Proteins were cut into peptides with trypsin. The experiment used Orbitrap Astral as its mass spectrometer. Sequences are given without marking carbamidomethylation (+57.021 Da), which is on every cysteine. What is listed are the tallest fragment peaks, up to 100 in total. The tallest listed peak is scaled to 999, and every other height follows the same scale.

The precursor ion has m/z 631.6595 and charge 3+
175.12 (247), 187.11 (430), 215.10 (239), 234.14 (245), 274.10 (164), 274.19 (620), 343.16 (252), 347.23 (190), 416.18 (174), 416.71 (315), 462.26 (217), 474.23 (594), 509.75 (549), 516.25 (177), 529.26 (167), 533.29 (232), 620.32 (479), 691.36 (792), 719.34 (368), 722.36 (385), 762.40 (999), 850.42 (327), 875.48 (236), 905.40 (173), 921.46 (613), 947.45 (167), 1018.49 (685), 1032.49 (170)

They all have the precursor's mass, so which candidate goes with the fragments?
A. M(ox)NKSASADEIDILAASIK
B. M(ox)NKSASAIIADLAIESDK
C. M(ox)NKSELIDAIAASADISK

M(ox)NKSELIDAIAASADISK, choice C. Matched b and y ions per candidate: 1 for A, 0 for B and 14 for C.

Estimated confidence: 99%
Fragment assignments: 762.40 -> y(8)+, 691.36 -> y(7)+, 1018.49 -> b(9)+, 474.23 -> b(8)++, 509.75 -> b(9)++, 620.32 -> y(6)+, 719.34 -> b(6)+, 416.71 -> b(7)++, 234.14 -> y(2)+, 875.48 -> y(9)+, 533.29 -> y(5)+, 462.26 -> y(4)+, 347.23 -> y(3)+, 947.45 -> b(8)+, 274.10 -> internal-SAD
Further peaks fit a co-eluting peptide: DVQAQWFDVR/2 at m/z 632.31, with 175.12 -> y(1)+, 215.10 -> b(2)+, 274.19 -> y(2)+, 343.16 -> b(3)+, 722.36 -> y(5)+, 850.42 -> y(6)+, 921.46 -> y(7)+